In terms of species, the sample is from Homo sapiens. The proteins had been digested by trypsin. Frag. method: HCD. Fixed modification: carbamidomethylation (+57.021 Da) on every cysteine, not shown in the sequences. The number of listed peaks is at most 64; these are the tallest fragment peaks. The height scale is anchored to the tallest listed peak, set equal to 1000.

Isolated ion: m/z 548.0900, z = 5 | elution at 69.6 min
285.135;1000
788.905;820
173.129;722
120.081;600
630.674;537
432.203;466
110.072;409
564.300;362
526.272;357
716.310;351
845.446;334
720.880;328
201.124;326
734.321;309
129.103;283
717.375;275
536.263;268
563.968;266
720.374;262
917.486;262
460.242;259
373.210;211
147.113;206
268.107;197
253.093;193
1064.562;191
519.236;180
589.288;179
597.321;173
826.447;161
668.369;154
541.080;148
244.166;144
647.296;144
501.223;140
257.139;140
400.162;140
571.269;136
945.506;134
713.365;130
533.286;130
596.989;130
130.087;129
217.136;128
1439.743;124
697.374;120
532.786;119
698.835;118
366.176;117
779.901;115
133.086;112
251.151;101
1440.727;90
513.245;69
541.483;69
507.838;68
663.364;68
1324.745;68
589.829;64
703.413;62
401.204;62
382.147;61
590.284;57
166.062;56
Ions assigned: 147.113 = y1 | 373.210 = y3 | 460.242 = y4 | 589.288 = y5 | 717.375 = y6 | 917.486 = y8 | 1064.562 = y9 | 532.786 = y9^2 | 1439.743 = y12 | 720.374 = y12^2 | 788.905 = y13^2 | 526.272 = y13^3 | 845.446 = y14^2 | 563.968 = y14^3 | 596.989 = y15^3 | 945.506 = y16^2 | 630.674 = y16^3 | 668.369 = y17^3 | 697.374 = y18^3 | 285.135 = b2 | 432.203 = b3 | 519.236 = b4 | 647.296 = b5 | 734.321 = b6 | 129.103 = y1-H2O | 130.087 = y1-NH3 | 571.269 = y5-H2O | 779.901 = y13-H2O^2 | 501.223 = b4-H2O | 716.310 = b6-H2O | 257.139 = a2 | 173.129 = int(SL-CO) | 201.124 = int(SL) | 251.151 = int(IH) | 253.093 = int(HD) | 366.176 = int(IHD) | 400.162 = int(HDF) | 513.245 = int(IHDF) | 110.072 = immonium H | 120.081 = immonium F | 533.286 = y9^2 13C | 564.300 = y14^3 13C | 597.321 = y15^3 13C | 720.880 = y12^2 13C
Proposed peptides:
1. FHFSQSLTVIHDFLFSLKESPEK | 0.99
Calculated mass: 2735.3959 Da
Protein: FAS-associated factor 2 (FAF2, Q96CS3)
Precursor neutral mass: 2735.414 Da
Residues the ladder does not order: F1-H2, D12-L14, S16-L17, P21-E22